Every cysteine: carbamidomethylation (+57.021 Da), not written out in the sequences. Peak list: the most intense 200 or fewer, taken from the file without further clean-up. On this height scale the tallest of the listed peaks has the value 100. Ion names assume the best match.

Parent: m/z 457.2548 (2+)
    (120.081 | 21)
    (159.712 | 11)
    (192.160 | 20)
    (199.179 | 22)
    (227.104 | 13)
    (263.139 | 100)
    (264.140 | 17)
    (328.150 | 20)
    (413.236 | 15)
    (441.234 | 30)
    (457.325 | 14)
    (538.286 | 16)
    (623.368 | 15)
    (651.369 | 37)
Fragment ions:
651.37 → y5+
263.14 → b2+
264.14 → b2+ M+1
Potential peptides:
1) YVYIVEK (prob. 30%)
2) YVYLVEK (prob. 30%)

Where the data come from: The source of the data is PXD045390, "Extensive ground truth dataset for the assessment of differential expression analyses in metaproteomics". The digesting enzyme was trypsin. Spectra were acquired by HCD fragmentation; the instrument was Orbitrap Exploris 480.